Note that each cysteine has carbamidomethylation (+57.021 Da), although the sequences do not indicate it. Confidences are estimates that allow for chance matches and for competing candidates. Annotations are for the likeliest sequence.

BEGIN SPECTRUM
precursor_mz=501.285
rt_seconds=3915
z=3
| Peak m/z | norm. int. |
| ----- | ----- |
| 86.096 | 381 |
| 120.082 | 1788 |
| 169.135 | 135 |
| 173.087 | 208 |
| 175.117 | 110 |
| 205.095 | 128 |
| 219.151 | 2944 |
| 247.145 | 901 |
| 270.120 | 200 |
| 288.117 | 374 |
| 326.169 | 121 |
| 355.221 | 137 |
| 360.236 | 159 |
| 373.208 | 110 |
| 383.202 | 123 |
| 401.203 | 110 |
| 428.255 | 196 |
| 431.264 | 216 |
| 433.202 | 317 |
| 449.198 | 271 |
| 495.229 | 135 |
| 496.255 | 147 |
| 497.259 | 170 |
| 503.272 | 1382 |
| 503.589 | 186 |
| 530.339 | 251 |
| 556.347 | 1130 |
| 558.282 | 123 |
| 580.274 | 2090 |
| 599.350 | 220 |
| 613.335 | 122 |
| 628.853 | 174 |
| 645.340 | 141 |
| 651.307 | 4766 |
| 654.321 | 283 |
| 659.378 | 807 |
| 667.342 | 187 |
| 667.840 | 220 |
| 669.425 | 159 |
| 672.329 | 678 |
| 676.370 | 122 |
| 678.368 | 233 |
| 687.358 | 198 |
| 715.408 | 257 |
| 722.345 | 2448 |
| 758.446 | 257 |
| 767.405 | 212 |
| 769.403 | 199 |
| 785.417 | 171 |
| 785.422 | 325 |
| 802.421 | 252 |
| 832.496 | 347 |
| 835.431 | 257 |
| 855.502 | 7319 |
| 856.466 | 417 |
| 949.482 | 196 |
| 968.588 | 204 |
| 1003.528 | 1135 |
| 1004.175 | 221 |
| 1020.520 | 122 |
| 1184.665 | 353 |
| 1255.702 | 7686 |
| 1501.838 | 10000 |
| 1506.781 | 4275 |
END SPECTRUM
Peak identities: 175.117 [y1 +R]; 360.236 [y3 +GK]; 431.264 [y4 +A]; 530.339 [y5 +V]; 659.378 [y6 +E]; 758.446 [y7 +V]; 855.502 [y8 +P]; 428.255 [y8(2+)]; 968.588 [y9 +L]; 1184.665 [y11 +DT]; 1255.702 [y12 +A]; 247.145 [b2 +FV]; 433.202 [b4 +AD]; 219.151 [a2]; 1501.838 [precursor]; 288.117 [int(ADT)]; 326.169 [int(PVE)]; 401.203 [int(ADTL)]; 86.096 [imm L/I]; 120.082 [imm F]
Proposed sequence: FVADTLPVEVAGKR (99%)
Chemical formula: C68H112N18O20
Matched intensity: 58%
Neutral mass: 1500.833 Da

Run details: Sample species: Pseudomonas fluorescens. Experimental condition: material: cells; medium: BHI broth; time: 24 h growth; extract: whole-cell lysate, tryptic digest. The digest was prepared with trypsin. The instrument was TripleTOF 6600.